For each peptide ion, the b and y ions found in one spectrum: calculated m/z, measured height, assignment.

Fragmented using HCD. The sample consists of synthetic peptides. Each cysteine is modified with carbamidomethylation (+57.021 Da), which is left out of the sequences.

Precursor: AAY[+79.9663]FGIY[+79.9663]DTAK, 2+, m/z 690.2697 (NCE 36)
	143.0815 -> I=34 <b2>
	147.1128 -> I=61 <y1>
	218.1499 -> I=15 <y2>
	319.1976 -> I=31 <y3>
	386.1112 -> I=100 <b3>
	434.2245 -> I=20 <y4>
	497.7177 -> I=5 <y8(2+)>
	590.2010 -> I=4 <b5>
	677.2542 -> I=62 <y5>
	790.3383 -> I=13 <y6>
	847.3597 -> I=99 <y7>
	994.4282 -> I=51 <y8>
	1237.4578 -> I=5 <y9>

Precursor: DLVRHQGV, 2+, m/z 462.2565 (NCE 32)
	118.0863 -> I=20 <y1>
	175.1077 -> I=15 <y2>
	229.1183 -> I=42 <b2>
	298.6668 -> I=4 <y5(2+)>
	303.1663 -> I=12 <y3>
	311.1770 -> I=17 <b5(2+)>
	328.1867 -> I=3 <b3>
	348.2010 -> I=19 <y6(2+)>
	375.2063 -> I=57 <b6(2+)>
	403.7170 -> I=47 <b7(2+)>
	404.7430 -> I=28 <y7(2+)>
	440.2252 -> I=16 <y4>
	484.2878 -> I=72 <b4>
	596.3263 -> I=61 <y5>
	621.3467 -> I=100 <b5>
	695.3947 -> I=82 <y6>
	749.4053 -> I=9 <b6>
	806.4268 -> I=6 <b7>
	808.4788 -> I=2 <y7>

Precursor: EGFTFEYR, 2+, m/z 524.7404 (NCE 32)
	175.1190 -> I=14 <y1>
	187.0713 -> I=15 <b2>
	307.6503 -> I=4 <y4(2+)>
	334.1397 -> I=4 <b3>
	338.1823 -> I=61 <y2>
	358.1741 -> I=4 <y5(2+)>
	435.1874 -> I=1 <b4>
	467.2249 -> I=71 <y3>
	614.2933 -> I=100 <y4>
	715.3409 -> I=79 <y5>
	862.4094 -> I=13 <y6>
	919.4308 -> I=10 <y7>

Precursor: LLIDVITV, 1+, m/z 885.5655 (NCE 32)
	219.1339 -> I=13 <y2>
	227.1754 -> I=93 <b2>
	332.2180 -> I=5 <y3>
	340.2595 -> I=20 <b3>
	455.2864 -> I=100 <b4>
	554.3548 -> I=92 <b5>
	667.4389 -> I=7 <b6>
	768.4866 -> I=4 <b7>

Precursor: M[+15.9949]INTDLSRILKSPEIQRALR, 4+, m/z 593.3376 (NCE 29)
	175.1190 -> I=3 <y1>
	261.1267 -> I=10 <b2>
	375.1697 -> I=5 <b3>
	378.7456 -> I=5 <y6(2+)>
	474.2344 -> I=1 <b8(2+)>
	476.2173 -> I=1 <b4>
	491.7932 -> I=2 <y8(2+)>
	530.7764 -> I=2 <b9(2+)>
	535.3093 -> I=4 <y9(2+)>
	556.3407 -> I=3 <y14(3+)>
	587.3184 -> I=3 <b10(2+)>
	599.3568 -> I=9 <y10(2+)>
	632.3777 -> I=12 <y16(3+)>
	655.8988 -> I=2 <y11(2+)>
	666.0602 -> I=33 <y17(3+)>
	695.0491 -> I=2 <b18(3+)>
	704.0746 -> I=100 <y18(3+)>
	741.7692 -> I=10 <y19(3+)>
	743.4083 -> I=1 <b13(2+)>

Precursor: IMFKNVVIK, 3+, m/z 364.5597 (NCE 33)
	147.1128 -> I=100 <y1>
	245.1318 -> I=8 <b2>
	260.1969 -> I=62 <y2>
	350.7394 -> I=8 <y6(2+)>
	359.2653 -> I=24 <y3>
	424.2737 -> I=19 <y7(2+)>
	458.3337 -> I=14 <y4>
	572.3766 -> I=45 <y5>
	634.3381 -> I=9 <b5>
	700.4716 -> I=41 <y6>
	847.5400 -> I=15 <y7>

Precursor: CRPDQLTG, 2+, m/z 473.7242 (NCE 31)
	177.0870 -> I=35 <y2>
	317.1390 -> I=11 <b2>
	329.1423 -> I=14 <b5(2+)>
	385.6843 -> I=4 <b6(2+)>
	436.2082 -> I=9 <b7(2+)>
	529.2188 -> I=41 <b4>
	657.2773 -> I=100 <b5>
	770.3614 -> I=40 <b6>

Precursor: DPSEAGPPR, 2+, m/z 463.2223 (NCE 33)
	175.1190 -> I=7 <y1>
	213.0870 -> I=23 <b2>
	272.1717 -> I=5 <y2>
	300.1190 -> I=17 <b3>
	369.2245 -> I=23 <y3>
	405.7089 -> I=17 <y8(2+)>
	426.2459 -> I=75 <y4>
	429.1616 -> I=7 <b4>
	497.2831 -> I=100 <y5>
	500.1987 -> I=6 <b5>
	557.2202 -> I=3 <b6>
	626.3256 -> I=46 <y6>
	713.3577 -> I=81 <y7>
	810.4105 -> I=2 <y8>

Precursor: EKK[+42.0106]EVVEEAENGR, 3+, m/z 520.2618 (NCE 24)
	232.1404 -> I=16 <y2>
	258.1448 -> I=3 <b2>
	273.6352 -> I=10 <y5(2+)>
	328.6843 -> I=11 <b5(2+)>
	338.1565 -> I=5 <y6(2+)>
	346.1833 -> I=34 <y3>
	378.2185 -> I=14 <b6(2+)>
	402.6778 -> I=13 <y7(2+)>
	442.7398 -> I=13 <b7(2+)>
	452.2120 -> I=4 <y8(2+)>
	475.2259 -> I=73 <y4>
	507.2611 -> I=19 <b8(2+)>
	542.7797 -> I=4 <b9(2+)>
	546.2631 -> I=100 <y5>
	557.2930 -> I=8 <b4>
	656.3614 -> I=38 <b5>
	675.3057 -> I=91 <y6>
	755.4298 -> I=26 <b6>
	804.3483 -> I=95 <y7>
	884.4724 -> I=12 <b7>
	903.4166 -> I=5 <y8>

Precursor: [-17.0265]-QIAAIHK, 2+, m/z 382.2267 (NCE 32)
	147.1128 -> I=19 <y1>
	225.1234 -> I=12 <b2>
	234.6501 -> I=9 <y4(2+)>
	270.1686 -> I=36 <y5(2+)>
	284.1717 -> I=100 <y2>
	296.1605 -> I=49 <b3>
	326.7107 -> I=2 <y6(2+)>
	367.1976 -> I=14 <b4>
	397.2558 -> I=44 <y3>
	468.2929 -> I=58 <y4>
	539.3300 -> I=68 <y5>

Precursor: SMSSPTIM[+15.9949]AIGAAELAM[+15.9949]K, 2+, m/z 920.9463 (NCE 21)
	147.1128 -> I=4 <y1>
	219.0798 -> I=6 <b2>
	294.1482 -> I=4 <y2>
	306.1118 -> I=2 <b3>
	365.1853 -> I=4 <y3>
	393.1439 -> I=2 <b4>
	478.2694 -> I=6 <y4>
	591.2443 -> I=4 <b6>
	607.3120 -> I=6 <y5>
	678.3491 -> I=9 <y6>
	704.3284 -> I=13 <b7>
	724.8780 -> I=100 <y14(2+)>
	749.3862 -> I=9 <y7>
	768.3940 -> I=23 <y15(2+)>
	806.4077 -> I=43 <y8>
	811.9100 -> I=30 <y16(2+)>
	851.3638 -> I=6 <b8>
	919.4918 -> I=13 <y9>
	922.4009 -> I=2 <b9>
	990.5289 -> I=15 <y10>
	1035.4850 -> I=15 <b10>
	1137.5642 -> I=43 <y11>
	1234.5806 -> I=2 <b13>
	1250.6483 -> I=11 <y12>
	1448.7488 -> I=19 <y14>
	1476.7073 -> I=4 <b15>
	1535.7808 -> I=2 <y15>